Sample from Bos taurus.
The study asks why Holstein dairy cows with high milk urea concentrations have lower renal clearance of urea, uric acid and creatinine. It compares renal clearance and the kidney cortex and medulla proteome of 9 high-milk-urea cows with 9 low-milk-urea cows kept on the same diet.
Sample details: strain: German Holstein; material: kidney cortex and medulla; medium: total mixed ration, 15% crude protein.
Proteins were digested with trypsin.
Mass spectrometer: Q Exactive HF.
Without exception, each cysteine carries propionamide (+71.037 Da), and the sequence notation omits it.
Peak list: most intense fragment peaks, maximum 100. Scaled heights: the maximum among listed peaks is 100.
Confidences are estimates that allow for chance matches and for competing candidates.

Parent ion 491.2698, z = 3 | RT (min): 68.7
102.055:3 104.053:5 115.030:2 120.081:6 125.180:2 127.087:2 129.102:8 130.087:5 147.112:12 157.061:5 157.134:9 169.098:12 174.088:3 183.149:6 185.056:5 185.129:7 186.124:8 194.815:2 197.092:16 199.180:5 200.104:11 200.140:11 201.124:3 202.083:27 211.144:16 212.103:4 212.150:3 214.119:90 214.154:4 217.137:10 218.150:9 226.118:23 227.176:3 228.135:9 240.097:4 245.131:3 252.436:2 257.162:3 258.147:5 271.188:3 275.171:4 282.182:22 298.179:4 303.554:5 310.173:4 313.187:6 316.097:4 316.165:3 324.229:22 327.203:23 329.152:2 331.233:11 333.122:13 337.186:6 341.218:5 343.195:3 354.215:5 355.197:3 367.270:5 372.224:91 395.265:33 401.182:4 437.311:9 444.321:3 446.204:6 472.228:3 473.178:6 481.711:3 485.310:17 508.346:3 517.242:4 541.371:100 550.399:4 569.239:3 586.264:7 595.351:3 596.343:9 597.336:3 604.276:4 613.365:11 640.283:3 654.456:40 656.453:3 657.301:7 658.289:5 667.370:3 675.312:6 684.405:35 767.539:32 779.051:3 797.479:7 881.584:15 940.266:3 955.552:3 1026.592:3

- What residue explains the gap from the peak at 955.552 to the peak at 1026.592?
  gap=71.040; residue=alanine (A); residue mass=71.037

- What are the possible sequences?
  SNMIASALAQIPQK
Certainty: 0.99
Alternatives: -

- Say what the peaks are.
  147.112 y1 +K, 275.171 y2 +Q, 372.224 y3 +P, 485.310 y4 +I, 613.365 y5 +Q, 684.405 y6 +A, 797.479 y7 +L, 955.552 y9 +SA, 1026.592 y10 +A, 202.083 b2 +SN, 333.122 b3 +M, 446.204 b4 +I, 517.242 b5 +A, 604.276 b6 +S, 675.312 b7 +A, 129.102 y1-H2O, 130.087 y1-NH3, 257.162 y2-H2O, 258.147 y2-NH3, 354.215 y3-H2O, 355.197 y3-NH3, 596.343 y5-NH3, 667.370 y6-NH3, 185.056 b2-NH3, 316.097 b3-NH3, 586.264 b6-H2O, 657.301 b7-H2O, 658.289 b7-NH3, 174.088 a2, 313.187 int. LAQ, 316.165 int. MIA, 343.195 int. IASA, 104.053 immonium M

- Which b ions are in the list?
  b2, b3, b4, b5, b6 and b7.